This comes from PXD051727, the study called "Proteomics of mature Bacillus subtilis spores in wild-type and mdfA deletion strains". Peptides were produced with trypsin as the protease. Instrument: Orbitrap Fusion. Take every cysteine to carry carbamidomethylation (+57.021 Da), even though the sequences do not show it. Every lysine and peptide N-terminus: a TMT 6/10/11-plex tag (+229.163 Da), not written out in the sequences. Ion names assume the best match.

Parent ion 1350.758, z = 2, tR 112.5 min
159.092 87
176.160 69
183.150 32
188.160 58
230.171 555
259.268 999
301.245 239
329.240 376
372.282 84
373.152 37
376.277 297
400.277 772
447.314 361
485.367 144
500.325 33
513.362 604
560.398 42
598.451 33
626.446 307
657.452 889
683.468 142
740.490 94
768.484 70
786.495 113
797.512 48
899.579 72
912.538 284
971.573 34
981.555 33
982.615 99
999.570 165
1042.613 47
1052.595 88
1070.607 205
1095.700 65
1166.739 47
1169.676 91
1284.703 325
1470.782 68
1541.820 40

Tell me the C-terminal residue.
That is lysine (K).

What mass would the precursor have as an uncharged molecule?
2699.501 Da, i.e. (m/z − 1.00728) × 2.

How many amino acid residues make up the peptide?
Number of residues: 22.

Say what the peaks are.
376.277 y1, 447.314 y2, 560.398 y3, 657.452 y4, 786.495 y5, 899.579 y6, 329.240 b1, 400.277 b2, 513.362 b3, 626.446 b4, 683.468 b5, 740.490 b6, 797.512 b7, 912.538 b8, 999.570 b9, 1070.607 b10, 1169.676 b11, 1284.703 b12, 1470.782 b13, 1541.820 b14, 768.484 y5-H2O, 982.615 y7-CH4SO, 1095.700 y8-CH4SO, 1166.739 y9-CH4SO, 981.555 b9-H2O, 1052.595 b10-H2O, 301.245 a1, 372.282 a2, 485.367 a3, 598.451 a4, 971.573 a9, 1042.613 a10, 373.152 DWA internal, 159.092 immonium W, 230.171 tag ion

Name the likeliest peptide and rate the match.
1) VAILGGGDSAVDWALM(+15.99)LEPIAK (99%)

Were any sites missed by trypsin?
Missed sites: 0.

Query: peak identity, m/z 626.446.
Peak m/z 626.446 -> b4: the first 4 residues (VAIL), charge 1+.